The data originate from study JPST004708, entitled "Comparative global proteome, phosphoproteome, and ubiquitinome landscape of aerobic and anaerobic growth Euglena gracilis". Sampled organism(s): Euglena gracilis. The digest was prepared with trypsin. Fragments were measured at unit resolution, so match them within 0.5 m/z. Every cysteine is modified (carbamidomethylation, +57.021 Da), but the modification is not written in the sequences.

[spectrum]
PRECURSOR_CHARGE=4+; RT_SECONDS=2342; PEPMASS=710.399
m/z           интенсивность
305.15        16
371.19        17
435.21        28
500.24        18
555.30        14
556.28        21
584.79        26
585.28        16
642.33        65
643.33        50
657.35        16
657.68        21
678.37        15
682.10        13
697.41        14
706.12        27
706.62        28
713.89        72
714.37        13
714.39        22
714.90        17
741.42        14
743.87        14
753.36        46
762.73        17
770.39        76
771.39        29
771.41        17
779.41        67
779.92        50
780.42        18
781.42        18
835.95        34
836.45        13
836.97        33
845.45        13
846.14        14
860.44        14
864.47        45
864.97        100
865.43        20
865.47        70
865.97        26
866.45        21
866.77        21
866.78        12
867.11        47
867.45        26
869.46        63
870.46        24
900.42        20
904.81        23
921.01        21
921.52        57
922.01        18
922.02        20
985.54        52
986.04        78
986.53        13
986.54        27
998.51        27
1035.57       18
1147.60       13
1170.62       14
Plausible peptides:
* LKEIKNGRLAMTAMLGLEVQSHITGK (possible, 50%)
* LKEIKNGRLAMTAMLGLEVQSHLTGK (possible, 50%)
The I/L forms fit the peaks equally well.
Peak annotations (top candidate): 305.15 y3 +TGK, 555.30 y5 +HI, 642.33 y6 +S, 770.39 y7 +Q, 869.46 y8 +V, 435.21 y8++, 998.51 y9 +E, 556.28 y10++ +L, 371.19 b3 +LKE, 678.37 b12++, 713.89 b13++ +A, 779.41 b14++ +M, 835.95 b15++ +L, 864.97 b16++ +G, 921.01 b17++ +L, 986.04 b18++ +E, 1035.57 b9-NH3 or b19++, 706.12 precursor-H2O++++, 771.39 y7 13C, 870.46 y8 13C